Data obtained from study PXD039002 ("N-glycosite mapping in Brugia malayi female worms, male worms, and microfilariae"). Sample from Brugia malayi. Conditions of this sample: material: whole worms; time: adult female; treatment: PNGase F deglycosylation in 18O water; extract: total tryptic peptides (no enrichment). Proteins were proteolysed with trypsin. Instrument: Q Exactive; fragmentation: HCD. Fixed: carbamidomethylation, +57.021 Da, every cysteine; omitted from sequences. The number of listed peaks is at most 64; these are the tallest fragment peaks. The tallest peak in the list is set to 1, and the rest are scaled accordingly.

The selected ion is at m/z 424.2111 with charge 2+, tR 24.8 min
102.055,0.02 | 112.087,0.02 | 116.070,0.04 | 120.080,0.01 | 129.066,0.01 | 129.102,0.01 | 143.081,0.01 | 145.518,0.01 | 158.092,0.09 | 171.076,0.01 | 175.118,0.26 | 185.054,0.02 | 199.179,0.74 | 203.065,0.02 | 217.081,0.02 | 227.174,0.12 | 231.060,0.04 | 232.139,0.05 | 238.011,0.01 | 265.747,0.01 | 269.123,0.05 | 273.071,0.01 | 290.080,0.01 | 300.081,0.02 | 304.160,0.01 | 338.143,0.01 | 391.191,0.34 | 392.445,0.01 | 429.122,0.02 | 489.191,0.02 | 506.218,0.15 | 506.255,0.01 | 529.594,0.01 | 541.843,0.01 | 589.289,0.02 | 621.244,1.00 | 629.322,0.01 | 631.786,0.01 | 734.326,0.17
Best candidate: LIDDSER (confidence 0.99)
Elemental formula: C34H58N10O15; Mass error: -0.8 ppm; Share of listed intensity explained: 88%; Order not fixed by the main ion series: none
Explained peaks: 175.118 is y1 +R, 304.160 is y2 +E, 391.191 is y3 +S, 506.218 is y4 +D, 621.244 is y5 +D, 734.326 is y6 +I, 227.174 is b2 +LI, 158.092 is y1-NH3, 489.191 is y4-NH3, 199.179 is a2, 185.054 is internal DS-H2O, 203.065 is internal DS, 217.081 is internal SE, 231.060 is internal DD, 102.055 is imm. E, 112.087 is imm. R-NH3